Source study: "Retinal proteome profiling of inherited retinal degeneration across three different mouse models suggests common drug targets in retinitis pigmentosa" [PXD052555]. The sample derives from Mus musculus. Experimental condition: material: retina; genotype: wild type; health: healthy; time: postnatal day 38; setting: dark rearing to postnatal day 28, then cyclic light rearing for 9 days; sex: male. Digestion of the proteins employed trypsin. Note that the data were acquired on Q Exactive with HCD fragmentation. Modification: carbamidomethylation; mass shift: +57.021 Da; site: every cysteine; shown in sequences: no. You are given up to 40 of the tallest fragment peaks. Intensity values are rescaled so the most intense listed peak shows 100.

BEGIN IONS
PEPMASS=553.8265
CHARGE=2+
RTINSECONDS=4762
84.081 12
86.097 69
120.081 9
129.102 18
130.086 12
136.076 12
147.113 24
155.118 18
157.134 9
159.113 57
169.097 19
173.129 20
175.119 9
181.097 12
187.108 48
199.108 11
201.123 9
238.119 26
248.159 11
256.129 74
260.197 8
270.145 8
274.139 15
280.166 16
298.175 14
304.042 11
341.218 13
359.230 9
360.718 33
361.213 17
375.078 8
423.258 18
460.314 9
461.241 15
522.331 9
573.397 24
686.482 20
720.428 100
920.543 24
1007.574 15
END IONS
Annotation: 84.081 -> imm(K-NH3), 86.097 -> imm(L/I), 129.102 -> y1-H2O+, 130.086 -> y1-NH3+, 136.076 -> imm(Y), 147.113 -> y1+, 159.113 -> a2+, 169.097 -> b2-H2O+, 173.129 -> int(SL-CO), 181.097 -> int(PT-H2O), 187.108 -> b2+, 199.108 -> int(PT), 201.123 -> int(SL), 256.129 -> b3-H2O+, 260.197 -> y2+, 274.139 -> b3+, 280.166 -> int(SLP-H2O), 298.175 -> int(SLP), 360.718 -> y6++, 423.258 -> y3+, 461.241 -> int(PTVY), 522.331 -> y4+, 720.428 -> y6+, 920.543 -> y8+, 1007.574 -> y9+
Possible identities: {"VSSLPTVYLK": "99%"}
Elemental formula: C52H87N11O15
Monoisotopic mass: 1105.6383 Da
Precursor mass error: +0.1 ppm
Bond coverage: 8 of 9
Neutral mass: 1105.638 Da
Residues the ladder does not order: P5-T6